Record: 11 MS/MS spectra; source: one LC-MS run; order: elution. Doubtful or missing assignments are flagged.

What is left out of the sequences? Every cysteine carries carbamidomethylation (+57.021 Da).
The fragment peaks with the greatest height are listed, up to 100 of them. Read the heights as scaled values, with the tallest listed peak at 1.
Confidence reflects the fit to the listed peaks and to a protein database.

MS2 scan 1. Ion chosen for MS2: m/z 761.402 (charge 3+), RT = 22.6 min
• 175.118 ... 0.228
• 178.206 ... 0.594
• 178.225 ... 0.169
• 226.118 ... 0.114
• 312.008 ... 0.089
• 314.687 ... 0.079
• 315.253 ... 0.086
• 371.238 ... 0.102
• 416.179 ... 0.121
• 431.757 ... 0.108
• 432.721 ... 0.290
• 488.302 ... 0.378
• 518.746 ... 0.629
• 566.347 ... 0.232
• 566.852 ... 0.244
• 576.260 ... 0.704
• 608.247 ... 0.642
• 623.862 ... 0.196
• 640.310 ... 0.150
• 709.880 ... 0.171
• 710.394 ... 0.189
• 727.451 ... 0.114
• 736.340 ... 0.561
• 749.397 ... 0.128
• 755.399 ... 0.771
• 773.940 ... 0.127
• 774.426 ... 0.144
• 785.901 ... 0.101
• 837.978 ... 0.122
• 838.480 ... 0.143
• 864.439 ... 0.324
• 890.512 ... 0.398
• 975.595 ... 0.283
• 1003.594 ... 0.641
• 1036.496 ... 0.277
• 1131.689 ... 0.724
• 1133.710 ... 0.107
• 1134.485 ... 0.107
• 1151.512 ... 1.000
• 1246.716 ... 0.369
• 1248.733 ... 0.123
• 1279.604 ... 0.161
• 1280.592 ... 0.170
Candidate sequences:
- LPKKLHTDVVDNGGNFSVGER (uncertain)
Annotation: {"175.118": "y1+", "518.746": "y10++", "566.347": "b10++", "566.852": "b10++ M+1", "576.260": "y11++", "623.862": "b11++", "755.399": "precursor-H2O+++", "1036.496": "y10+", "1131.689": "b10+", "1134.485": "y11-NH3+", "1151.512": "y11+", "1246.716": "b11+"}

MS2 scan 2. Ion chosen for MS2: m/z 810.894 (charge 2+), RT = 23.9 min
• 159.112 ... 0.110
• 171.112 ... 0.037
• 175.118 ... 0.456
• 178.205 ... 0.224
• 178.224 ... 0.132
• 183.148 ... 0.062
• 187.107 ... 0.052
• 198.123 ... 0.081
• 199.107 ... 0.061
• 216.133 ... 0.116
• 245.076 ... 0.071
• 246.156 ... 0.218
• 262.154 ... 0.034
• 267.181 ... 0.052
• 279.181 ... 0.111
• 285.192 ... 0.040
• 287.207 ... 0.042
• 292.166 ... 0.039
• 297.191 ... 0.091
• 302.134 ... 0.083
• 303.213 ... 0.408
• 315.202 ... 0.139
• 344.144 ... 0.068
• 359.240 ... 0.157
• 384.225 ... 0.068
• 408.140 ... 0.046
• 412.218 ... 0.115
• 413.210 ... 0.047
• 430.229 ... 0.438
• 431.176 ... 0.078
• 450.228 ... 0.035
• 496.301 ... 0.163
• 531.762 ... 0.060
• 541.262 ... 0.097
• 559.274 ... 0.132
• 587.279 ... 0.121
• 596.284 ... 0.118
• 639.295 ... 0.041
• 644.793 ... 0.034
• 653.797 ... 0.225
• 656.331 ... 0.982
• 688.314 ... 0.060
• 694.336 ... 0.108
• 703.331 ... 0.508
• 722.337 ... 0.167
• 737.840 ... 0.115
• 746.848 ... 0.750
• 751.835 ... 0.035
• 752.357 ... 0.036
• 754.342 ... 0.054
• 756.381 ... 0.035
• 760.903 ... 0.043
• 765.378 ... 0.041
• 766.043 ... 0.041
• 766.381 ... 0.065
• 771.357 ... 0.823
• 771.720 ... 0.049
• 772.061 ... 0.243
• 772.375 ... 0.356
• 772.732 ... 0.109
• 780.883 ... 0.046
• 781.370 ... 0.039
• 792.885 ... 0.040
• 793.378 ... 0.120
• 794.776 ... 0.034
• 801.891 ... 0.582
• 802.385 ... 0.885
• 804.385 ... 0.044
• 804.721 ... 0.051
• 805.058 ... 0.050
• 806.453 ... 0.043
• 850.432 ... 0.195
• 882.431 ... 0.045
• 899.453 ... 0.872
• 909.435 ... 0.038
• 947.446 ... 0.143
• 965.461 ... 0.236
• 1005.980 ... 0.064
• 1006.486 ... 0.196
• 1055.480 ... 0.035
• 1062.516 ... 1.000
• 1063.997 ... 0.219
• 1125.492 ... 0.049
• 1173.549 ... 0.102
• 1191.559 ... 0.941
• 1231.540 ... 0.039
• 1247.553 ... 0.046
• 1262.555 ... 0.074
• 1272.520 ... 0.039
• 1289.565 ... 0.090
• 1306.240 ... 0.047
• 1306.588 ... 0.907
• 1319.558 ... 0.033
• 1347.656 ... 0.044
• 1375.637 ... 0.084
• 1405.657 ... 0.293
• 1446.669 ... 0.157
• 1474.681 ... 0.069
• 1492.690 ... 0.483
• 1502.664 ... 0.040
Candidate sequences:
- KSVDEYKDCHLAR (secure)
Formula: C68H109N21O23S; Calculated mass: 1619.7726 Da
Annotation: {"159.112": "internal SV-CO", "175.118": "y1+", "187.107": "internal SV", "198.123": "b2-H2O+", "199.107": "b2-NH3+", "216.133": "b2+", "245.076": "internal DE", "246.156": "y2+", "287.207": "a3+", "292.166": "internal YK", "297.191": "b3-H2O+", "302.134": "internal SVD", "315.202": "b3+", "344.144": "internal VDE", "359.240": "y3+", "408.140": "internal DEY", "412.218": "b4-H2O+", "430.229": "b4+", "431.176": "internal SVDE", "450.228": "y7++", "496.301": "y4+", "531.762": "y8++", "541.262": "b5-H2O+", "559.274": "b5+", "587.279": "y9-H2O++", "596.284": "y9++", "644.793": "y10-H2O++", "653.797": "y10++", "656.331": "y5+", "688.314": "b11++", "703.331": "y11++", "722.337": "b6+", "737.840": "y12-H2O++", "746.848": "y12++", "771.357": "y6+", "801.891": "precursor-H2O++", "802.385": "precursor-NH3++", "850.432": "b7+", "882.431": "y7-NH3+", "899.453": "y7+", "947.446": "b8-H2O+", "965.461": "b8+", "1062.516": "y8+", "1125.492": "b9+", "1173.549": "y9-H2O+", "1191.559": "y9+", "1262.555": "b10+", "1289.565": "y10-NH3+", "1306.588": "y10+", "1375.637": "b11+", "1405.657": "y11+", "1446.669": "b12+", "1474.681": "y12-H2O+", "1492.690": "y12+"}

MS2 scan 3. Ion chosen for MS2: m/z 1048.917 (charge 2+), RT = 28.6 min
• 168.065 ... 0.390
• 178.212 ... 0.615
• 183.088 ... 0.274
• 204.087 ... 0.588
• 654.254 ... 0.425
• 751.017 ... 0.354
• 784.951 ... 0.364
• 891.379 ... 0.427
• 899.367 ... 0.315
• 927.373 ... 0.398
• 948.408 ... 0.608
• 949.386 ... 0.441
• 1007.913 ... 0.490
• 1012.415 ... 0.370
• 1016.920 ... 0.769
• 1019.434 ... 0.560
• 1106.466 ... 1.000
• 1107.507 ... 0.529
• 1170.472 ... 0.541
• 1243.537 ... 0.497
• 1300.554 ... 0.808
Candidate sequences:
- EDSCQLGHSAGPCMGM(+15.99)TSR (outside chance)
- EDSCQLGHSAGPCM(+15.99)GMTSR (outside chance)
The peaks do not settle the modification site.
Annotation, taking the likeliest candidate: {"891.379": "y8-CH4SO+", "899.367": "a8+", "927.373": "b8+", "948.408": "y9-CH4SO+", "1012.415": "y9+", "1016.920": "precursor-CH4SO++", "1019.434": "y10-CH4SO+", "1106.466": "y11-CH4SO+", "1170.472": "y11+", "1243.537": "y12-CH4SO+", "1300.554": "y13-CH4SO+"}

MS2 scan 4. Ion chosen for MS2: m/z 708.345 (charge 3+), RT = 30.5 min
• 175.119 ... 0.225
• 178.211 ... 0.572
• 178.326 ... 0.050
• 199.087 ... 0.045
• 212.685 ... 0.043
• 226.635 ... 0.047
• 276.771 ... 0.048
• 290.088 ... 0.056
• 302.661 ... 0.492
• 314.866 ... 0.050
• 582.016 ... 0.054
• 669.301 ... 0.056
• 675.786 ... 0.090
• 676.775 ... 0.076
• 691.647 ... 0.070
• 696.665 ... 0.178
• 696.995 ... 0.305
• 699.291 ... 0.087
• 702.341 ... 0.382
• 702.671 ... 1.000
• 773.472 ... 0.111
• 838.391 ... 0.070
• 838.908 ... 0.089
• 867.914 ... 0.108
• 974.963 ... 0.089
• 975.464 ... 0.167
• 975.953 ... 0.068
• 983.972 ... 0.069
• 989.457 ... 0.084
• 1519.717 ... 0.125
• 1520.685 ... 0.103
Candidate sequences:
- QYRLIVHNGYCDGRSER (probable)
Formula: C89H139N31O28S; Calculated mass: 2122.0127 Da
Annotation: {"175.119": "y1+", "302.661": "y5++", "675.786": "y11++", "702.341": "precursor-H2O+++", "702.671": "precursor-NH3+++", "773.472": "b6+", "838.391": "y14++", "974.963": "b16++", "975.464": "b16++ M+1", "989.457": "y16-NH3++", "1519.717": "b12+"}

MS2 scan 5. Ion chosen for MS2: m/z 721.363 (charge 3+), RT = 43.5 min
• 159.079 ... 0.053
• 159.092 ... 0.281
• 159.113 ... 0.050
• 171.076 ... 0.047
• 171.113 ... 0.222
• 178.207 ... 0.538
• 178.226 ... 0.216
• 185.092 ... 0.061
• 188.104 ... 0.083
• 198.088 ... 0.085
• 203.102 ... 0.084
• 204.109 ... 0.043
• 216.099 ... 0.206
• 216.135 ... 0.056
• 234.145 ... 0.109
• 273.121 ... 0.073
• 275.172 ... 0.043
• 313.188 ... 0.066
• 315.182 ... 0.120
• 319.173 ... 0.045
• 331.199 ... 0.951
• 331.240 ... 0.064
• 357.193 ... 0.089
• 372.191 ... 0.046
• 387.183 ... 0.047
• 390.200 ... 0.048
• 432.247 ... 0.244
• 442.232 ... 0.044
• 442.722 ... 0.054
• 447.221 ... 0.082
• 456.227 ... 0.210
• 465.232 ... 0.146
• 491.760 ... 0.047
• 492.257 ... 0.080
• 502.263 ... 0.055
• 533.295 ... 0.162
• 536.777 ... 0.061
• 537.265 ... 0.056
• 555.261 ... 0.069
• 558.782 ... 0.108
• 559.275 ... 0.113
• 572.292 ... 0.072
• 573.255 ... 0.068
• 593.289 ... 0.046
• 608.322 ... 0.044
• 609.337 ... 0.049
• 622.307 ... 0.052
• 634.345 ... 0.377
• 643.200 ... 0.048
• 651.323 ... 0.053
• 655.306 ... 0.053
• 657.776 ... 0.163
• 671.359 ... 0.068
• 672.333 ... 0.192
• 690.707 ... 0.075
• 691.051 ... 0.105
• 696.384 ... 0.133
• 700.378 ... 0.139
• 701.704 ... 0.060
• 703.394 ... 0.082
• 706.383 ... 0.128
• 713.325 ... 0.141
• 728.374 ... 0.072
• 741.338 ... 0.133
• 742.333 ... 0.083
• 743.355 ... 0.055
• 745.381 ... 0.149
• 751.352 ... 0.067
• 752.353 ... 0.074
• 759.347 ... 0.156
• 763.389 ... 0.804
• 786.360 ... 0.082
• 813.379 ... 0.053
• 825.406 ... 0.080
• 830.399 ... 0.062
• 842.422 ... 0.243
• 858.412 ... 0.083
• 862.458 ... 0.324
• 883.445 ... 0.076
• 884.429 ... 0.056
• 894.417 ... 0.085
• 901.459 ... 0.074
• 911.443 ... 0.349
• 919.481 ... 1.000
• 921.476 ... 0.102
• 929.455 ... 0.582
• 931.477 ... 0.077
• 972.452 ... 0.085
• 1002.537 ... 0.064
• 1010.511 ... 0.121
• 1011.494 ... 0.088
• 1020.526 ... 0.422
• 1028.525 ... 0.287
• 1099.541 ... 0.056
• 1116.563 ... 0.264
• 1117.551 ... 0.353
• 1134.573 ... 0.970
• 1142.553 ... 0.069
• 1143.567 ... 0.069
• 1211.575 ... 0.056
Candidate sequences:
- VAWKADGNSVNTGVETTTPSK (secure)
Formula: C92H148N26O34; Calculated mass: 2161.0651 Da
Annotation: {"159.079": "internal TG", "159.092": "immonium W", "171.113": "b2+", "185.092": "internal PS", "188.104": "internal NT-CO", "198.088": "internal NT-H2O", "203.102": "internal TT", "216.099": "internal NT", "216.135": "y2-H2O+", "234.145": "y2+", "273.121": "internal NTG", "313.188": "y3-H2O+", "315.182": "internal WK", "331.199": "y3+", "357.193": "b3+", "372.191": "internal KADG", "432.247": "y4+", "456.227": "b9-H2O++", "465.232": "b9++", "533.295": "y5+", "558.782": "y11-H2O++", "559.275": "y11-NH3++", "608.322": "y12-H2O++", "622.307": "b12++", "634.345": "y6+", "671.359": "b6+", "700.378": "a7+", "728.374": "b7+", "745.381": "y7-H2O+", "763.389": "y7+", "830.399": "y17-H2O++", "842.422": "b8+", "862.458": "y8+", "901.459": "y9-H2O+", "911.443": "b9-H2O+", "919.481": "y9+", "929.455": "b9+", "1010.511": "b10-H2O+", "1011.494": "b10-NH3+", "1020.526": "y10+", "1028.525": "b10+", "1116.563": "y11-H2O+", "1117.551": "y11-NH3+", "1134.573": "y11+", "1142.553": "b11+"}

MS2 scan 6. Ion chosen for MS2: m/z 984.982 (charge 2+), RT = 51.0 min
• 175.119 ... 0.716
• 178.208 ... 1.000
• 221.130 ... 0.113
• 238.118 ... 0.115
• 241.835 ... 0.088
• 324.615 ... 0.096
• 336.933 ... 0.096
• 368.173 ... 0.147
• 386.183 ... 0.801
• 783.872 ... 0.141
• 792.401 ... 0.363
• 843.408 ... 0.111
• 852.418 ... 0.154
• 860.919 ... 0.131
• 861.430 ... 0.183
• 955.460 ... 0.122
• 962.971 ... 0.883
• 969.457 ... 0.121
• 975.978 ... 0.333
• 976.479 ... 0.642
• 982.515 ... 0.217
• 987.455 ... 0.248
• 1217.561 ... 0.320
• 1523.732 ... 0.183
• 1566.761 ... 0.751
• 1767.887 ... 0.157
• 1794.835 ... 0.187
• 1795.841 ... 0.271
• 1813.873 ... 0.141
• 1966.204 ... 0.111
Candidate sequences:
- TFHPLRTEAYNTFSER (probable)
Formula: C88H129N25O27; Calculated mass: 1967.9490 Da
Annotation: {"175.119": "y1+", "221.130": "a2+", "368.173": "b3-H2O+", "386.183": "b3+", "783.872": "y13-NH3++", "792.401": "y13++", "852.418": "y14-NH3++", "860.919": "y14++", "969.457": "y8-H2O+", "975.978": "precursor-H2O++", "976.479": "precursor-NH3++", "982.515": "b8+", "987.455": "y8+", "1217.561": "y10+", "1566.761": "y13-NH3+", "1794.835": "b15+", "1795.841": "b15+ M+1"}

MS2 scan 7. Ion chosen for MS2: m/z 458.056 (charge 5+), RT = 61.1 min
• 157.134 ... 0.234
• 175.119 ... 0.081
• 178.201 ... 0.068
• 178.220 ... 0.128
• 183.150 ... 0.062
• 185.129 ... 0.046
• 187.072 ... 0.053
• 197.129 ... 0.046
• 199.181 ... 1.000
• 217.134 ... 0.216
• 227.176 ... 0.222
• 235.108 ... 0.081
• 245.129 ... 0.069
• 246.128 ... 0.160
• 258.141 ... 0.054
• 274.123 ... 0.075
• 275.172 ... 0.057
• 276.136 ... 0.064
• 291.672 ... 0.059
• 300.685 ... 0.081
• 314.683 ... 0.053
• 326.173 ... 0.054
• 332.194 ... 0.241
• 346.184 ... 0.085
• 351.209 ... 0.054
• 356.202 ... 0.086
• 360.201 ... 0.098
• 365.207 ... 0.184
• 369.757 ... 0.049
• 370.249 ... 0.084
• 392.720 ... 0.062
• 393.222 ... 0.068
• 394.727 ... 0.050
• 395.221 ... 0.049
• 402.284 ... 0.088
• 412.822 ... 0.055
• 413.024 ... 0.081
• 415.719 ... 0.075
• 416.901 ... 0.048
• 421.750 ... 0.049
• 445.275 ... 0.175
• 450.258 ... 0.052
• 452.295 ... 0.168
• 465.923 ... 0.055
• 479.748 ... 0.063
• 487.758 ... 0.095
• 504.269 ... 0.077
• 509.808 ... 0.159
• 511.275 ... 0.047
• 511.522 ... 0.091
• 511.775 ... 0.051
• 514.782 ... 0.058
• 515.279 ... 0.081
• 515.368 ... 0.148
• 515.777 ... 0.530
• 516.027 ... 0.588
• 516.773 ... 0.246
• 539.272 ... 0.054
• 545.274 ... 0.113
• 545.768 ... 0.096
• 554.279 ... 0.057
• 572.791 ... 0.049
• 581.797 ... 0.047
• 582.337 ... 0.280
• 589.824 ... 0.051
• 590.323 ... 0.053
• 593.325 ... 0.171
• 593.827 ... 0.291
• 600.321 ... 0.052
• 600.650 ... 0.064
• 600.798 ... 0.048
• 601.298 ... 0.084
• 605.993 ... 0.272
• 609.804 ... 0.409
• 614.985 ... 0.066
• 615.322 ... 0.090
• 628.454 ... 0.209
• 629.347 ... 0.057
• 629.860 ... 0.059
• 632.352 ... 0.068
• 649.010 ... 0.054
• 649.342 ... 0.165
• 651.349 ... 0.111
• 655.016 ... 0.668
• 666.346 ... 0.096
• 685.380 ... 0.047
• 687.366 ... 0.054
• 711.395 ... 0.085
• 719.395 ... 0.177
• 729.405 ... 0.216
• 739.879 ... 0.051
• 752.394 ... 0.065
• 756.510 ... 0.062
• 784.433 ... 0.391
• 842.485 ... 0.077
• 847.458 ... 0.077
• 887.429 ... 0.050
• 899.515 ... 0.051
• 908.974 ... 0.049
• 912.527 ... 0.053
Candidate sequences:
- IIPFNRLTIGEGQQHHLGGAK (secure)
Formula: C102H164N32O28; Calculated mass: 2285.2393 Da
Annotation: {"199.181": "a2+", "227.176": "b2+", "275.172": "y3+", "291.672": "y6++", "332.194": "y4+", "360.201": "y7++", "412.822": "y19^5", "413.024": "y19^5 M+1", "415.719": "y8-NH3++", "445.275": "y5+", "479.748": "y9-NH3++", "516.773": "y10++", "582.337": "y6+", "600.798": "y12-H2O++", "605.993": "y17+++", "609.804": "y12++", "655.016": "y18+++", "666.346": "y13++", "687.366": "y19+++", "711.395": "b13-H2O++", "719.395": "y7+", "729.405": "internal PFNRLT", "784.433": "b14++", "847.458": "y8+"}

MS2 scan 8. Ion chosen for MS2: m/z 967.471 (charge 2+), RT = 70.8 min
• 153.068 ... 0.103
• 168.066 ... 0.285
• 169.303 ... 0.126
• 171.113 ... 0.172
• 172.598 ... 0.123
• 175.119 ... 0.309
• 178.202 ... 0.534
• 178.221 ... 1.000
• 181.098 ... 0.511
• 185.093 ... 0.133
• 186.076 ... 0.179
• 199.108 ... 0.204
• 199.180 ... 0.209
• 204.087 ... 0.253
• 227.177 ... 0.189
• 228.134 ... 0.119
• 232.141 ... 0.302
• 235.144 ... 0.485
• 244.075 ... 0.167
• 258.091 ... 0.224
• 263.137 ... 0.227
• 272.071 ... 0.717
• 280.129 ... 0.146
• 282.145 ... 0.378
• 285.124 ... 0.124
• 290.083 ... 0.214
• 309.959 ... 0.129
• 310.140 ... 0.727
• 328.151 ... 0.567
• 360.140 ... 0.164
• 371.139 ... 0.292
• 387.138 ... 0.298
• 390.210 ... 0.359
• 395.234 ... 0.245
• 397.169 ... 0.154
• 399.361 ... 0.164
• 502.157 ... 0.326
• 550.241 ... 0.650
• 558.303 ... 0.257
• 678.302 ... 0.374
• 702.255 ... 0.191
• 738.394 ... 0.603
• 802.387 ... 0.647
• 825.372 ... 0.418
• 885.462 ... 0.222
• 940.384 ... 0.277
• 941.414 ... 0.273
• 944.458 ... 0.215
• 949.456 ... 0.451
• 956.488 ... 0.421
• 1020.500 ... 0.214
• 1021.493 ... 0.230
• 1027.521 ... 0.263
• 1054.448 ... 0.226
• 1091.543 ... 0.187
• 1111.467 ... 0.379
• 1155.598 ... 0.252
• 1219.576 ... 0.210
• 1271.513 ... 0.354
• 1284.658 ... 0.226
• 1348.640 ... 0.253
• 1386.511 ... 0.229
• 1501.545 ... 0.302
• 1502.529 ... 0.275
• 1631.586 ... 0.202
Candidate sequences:
- LLETEEQAAFPM(+15.99)GGATPR (probable)
Formula: C83H132N22O29S; Calculated mass: 1932.9251 Da
Annotation: {"175.119": "y1+", "199.180": "a2+", "227.177": "b2+", "558.303": "y6+", "738.394": "y8-CH4SO+", "802.387": "y8+", "885.462": "y9-CH4SO+", "949.456": "y9+", "1020.500": "y10+", "1091.543": "y11+", "1155.598": "y12-CH4SO+", "1219.576": "y12+", "1348.640": "y13+"}

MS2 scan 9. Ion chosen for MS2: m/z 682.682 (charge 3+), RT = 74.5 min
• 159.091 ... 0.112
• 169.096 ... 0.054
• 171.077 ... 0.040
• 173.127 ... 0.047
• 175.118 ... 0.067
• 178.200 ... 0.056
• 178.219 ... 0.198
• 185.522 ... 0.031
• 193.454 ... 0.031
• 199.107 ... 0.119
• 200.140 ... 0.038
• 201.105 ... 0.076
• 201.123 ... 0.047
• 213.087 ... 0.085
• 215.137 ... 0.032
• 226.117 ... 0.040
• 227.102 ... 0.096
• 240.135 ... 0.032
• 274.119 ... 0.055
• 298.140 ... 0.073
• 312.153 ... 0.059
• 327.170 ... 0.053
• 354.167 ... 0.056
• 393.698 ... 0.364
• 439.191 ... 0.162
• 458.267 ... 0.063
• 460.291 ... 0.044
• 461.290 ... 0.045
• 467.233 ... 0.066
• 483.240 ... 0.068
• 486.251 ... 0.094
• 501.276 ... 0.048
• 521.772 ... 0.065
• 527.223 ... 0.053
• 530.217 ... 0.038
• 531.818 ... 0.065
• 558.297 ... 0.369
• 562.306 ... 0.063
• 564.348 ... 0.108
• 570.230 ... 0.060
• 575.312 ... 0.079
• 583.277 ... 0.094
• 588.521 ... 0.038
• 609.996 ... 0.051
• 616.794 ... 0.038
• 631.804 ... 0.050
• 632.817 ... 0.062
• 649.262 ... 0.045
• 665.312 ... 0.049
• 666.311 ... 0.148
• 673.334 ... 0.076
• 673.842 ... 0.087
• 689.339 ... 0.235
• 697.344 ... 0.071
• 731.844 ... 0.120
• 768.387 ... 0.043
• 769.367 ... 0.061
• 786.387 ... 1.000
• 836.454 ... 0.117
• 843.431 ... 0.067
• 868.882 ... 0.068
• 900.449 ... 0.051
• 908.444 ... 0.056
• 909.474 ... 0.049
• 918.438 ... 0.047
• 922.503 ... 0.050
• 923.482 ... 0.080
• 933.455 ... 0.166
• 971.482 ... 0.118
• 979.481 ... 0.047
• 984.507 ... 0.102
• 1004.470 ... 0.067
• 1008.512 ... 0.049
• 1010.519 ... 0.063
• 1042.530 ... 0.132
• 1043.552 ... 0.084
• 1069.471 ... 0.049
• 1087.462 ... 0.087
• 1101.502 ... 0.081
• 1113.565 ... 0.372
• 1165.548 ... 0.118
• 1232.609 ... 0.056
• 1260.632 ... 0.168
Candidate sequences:
- KLLETEEQAAFPMGGATPR (secure)
Formula: C89H144N24O29S; Calculated mass: 2045.0252 Da
Annotation: {"175.118": "y1+", "199.107": "internal TP", "393.698": "y8++", "467.233": "y9++", "486.251": "b8++", "501.276": "y5+", "521.772": "b9++", "558.297": "y6+", "689.339": "y7+", "768.387": "y8-H2O+", "769.367": "y8-NH3+", "786.387": "y8+", "843.431": "b7+", "933.455": "y9+", "971.482": "b8+", "1042.530": "b9+", "1113.565": "b10+", "1260.632": "b11+"}

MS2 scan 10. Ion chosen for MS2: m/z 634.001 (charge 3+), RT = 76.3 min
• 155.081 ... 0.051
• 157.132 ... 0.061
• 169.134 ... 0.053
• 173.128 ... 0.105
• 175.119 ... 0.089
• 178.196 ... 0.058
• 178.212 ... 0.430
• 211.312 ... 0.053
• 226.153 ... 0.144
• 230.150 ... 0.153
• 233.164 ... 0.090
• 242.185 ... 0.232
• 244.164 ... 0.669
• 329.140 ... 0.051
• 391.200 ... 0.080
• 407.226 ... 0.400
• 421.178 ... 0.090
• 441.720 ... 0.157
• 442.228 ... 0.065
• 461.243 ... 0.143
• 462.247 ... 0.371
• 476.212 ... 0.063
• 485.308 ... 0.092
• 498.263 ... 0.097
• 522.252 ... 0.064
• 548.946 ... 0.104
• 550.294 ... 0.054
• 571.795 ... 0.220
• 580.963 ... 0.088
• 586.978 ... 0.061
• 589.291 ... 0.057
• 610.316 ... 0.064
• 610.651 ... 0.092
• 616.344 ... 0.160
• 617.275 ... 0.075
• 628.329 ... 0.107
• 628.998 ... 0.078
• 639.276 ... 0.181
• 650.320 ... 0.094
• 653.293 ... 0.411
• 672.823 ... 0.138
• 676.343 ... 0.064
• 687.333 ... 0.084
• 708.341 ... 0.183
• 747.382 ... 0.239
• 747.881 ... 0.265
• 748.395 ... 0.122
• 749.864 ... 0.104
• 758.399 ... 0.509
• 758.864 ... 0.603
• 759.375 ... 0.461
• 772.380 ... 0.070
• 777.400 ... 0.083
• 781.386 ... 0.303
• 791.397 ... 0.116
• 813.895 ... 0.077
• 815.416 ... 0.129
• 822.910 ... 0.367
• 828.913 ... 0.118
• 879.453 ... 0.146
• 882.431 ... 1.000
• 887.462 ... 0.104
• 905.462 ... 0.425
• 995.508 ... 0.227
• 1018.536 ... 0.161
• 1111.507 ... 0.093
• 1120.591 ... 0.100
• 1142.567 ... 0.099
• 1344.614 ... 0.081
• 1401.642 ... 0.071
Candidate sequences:
- AALKTASDFITKMDYPK (secure)
Formula: C86H138N20O26S; Calculated mass: 1898.9812 Da
Annotation: {"226.153": "y2-H2O+", "230.150": "internal KT", "242.185": "internal LK", "244.164": "y2+", "391.200": "y6++", "407.226": "y3+", "441.720": "y7++", "476.212": "internal TKMD", "485.308": "b5+", "498.263": "y8++", "522.252": "y4+", "548.946": "y14+++", "571.795": "y9++", "610.316": "y16+++", "610.651": "y16+++ M+1", "653.293": "y5+", "672.823": "y11++", "708.341": "y12++", "747.382": "b14++", "747.881": "b14++ M+1", "749.864": "y13-H2O++", "758.399": "b8+", "758.864": "y13++", "781.386": "y6+", "822.910": "y14++", "828.913": "b15++", "879.453": "y15++", "882.431": "y7+", "887.462": "b9-H2O+", "905.462": "b9+", "995.508": "y8+"}

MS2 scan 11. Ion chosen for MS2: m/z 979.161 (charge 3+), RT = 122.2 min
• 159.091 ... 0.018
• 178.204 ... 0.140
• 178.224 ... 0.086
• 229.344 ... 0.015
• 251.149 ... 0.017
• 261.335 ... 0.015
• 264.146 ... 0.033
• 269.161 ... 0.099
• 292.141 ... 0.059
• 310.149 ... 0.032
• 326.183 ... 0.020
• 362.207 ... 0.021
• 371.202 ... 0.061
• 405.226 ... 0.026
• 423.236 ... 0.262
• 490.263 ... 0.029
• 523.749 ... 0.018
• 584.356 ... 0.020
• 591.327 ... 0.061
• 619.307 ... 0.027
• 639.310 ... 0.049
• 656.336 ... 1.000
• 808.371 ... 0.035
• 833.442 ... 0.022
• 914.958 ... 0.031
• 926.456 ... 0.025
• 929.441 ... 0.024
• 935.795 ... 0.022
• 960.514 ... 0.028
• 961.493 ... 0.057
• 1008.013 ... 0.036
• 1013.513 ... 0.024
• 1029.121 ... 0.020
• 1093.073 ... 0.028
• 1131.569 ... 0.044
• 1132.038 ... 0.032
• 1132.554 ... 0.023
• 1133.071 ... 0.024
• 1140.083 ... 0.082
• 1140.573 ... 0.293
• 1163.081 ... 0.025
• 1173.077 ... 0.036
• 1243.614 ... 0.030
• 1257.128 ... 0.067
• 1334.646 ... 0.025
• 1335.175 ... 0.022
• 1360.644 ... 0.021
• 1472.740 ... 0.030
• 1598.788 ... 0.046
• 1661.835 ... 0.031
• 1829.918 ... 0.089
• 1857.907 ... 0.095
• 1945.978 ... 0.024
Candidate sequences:
- RVDAVDPPYPRSIAQYWLGCPAPGHL (probable)
Formula: C134H199N37O36S; Calculated mass: 2934.4599 Da
Annotation: {"159.091": "immonium W", "251.149": "y2-H2O+", "269.161": "y2+", "292.141": "internal PGH", "326.183": "y3+", "371.202": "b3+", "405.226": "y4-H2O+", "423.236": "y4+", "591.327": "y6+", "639.310": "b6-NH3+", "656.336": "b6+", "808.371": "y8+", "833.442": "b15++", "1008.013": "b17++", "1013.513": "b9+", "1093.073": "b19++", "1131.569": "y20-H2O++", "1140.573": "y20++", "1173.077": "b20++", "1257.128": "b22++"}

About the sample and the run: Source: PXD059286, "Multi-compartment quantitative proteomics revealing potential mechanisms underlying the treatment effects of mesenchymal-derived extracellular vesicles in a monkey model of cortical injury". The sample was obtained from Macaca mulatta. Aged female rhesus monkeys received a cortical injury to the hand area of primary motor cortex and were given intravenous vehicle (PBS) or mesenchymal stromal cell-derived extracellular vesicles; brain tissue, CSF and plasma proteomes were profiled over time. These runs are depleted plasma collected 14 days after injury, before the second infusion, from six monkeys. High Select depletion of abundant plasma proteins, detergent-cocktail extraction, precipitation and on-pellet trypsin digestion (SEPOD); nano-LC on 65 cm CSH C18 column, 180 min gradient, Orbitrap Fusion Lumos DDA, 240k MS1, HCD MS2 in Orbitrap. Conditions of this sample: material: depleted plasma; health: cortical injury of primary motor cortex; time: 14 days after injury (before second infusion). The proteins were cleaved with trypsin. Instrument used: Orbitrap Fusion Lumos. Fragmentation used: HCD.